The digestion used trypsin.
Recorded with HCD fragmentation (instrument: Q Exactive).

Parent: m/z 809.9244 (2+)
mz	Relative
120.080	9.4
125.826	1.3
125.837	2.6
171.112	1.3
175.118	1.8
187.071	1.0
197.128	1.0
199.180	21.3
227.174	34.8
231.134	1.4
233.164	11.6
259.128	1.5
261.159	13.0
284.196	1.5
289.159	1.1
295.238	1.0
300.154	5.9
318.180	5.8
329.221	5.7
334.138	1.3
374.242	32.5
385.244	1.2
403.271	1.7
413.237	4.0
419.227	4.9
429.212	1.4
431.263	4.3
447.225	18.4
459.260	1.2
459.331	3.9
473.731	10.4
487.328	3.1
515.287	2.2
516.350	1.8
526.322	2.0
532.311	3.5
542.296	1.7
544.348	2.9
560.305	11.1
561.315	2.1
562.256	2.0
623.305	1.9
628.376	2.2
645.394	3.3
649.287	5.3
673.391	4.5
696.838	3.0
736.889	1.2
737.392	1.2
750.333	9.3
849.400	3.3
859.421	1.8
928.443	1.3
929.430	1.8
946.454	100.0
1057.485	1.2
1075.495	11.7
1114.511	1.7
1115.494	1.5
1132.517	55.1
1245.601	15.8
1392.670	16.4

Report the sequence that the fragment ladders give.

The neutral mass is 1617.834 Da for the 2+ precursor at m/z 809.9244.

y series (read from the C-terminus; start 19.018, water plus a proton):
y1 175.118: +156.100 = R
y2 289.159: +114.041 = N
y4 447.225: +158.066 = a gap (could be A + S, or G + T, in either order)
y5 562.256: +115.031 = D
y6 649.287: +87.031 = S
y7 750.333: +101.046 = T
y8 849.400: +99.067 = V
y9 946.454: +97.054 = P
y10 1075.495: +129.041 = E
y11 1132.517: +57.022 = G
y12 1245.601: +113.084 = L/I
y13 1392.670: +147.069 = F
Difference between MH+ and the last y ion: 226.17 = tentatively L/I + L/I

b series | from N-terminus | start H+ (1.007):
b2 227.174: +226.167 = tentatively L/I + L/I
b3 374.242: +147.068 = F
b4 487.328: +113.086 = L/I
b5 544.348: +57.020 = G
b6 673.391: +129.043 = E

These singly charged ions give only part of the sequence: [226.167 Da]FLGEPVTSD[158.066 Da]NR. Mass does not tell L from I, so L stands for either.

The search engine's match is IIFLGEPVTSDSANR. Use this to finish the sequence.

226.167: II, 226.168 by calculation
158.066: SA, 158.069 by calculation
Whole peptide: calculated 1617.836 Da, measured 1617.834.

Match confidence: near certain, 99%
Assignments:
mz,ion
120.080,immonium F
171.112,internal-LG
175.118,y1
187.071,internal-GE
197.128,internal-PV
199.180,a2
227.174,b2
233.164,internal-IF-CO
261.159,internal-IF
289.159,y2
300.154,internal-LGE
318.180,internal-FLG
374.242,b3
431.263,internal-IFLG
447.225,y4
459.331,a4
473.731,y9^2
487.328,b4
516.350,a5
544.348,b5
562.256,y5
623.305,y12^2
645.394,a6
649.287,y6
673.391,b6
696.838,y13^2
750.333,y7
849.400,y8
928.443,y9-H2O
929.430,y9-NH3
946.454,y9
1057.485,y10-H2O
1075.495,y10
1114.511,y11-H2O
1115.494,y11-NH3
1132.517,y11
1245.601,y12
1392.670,y13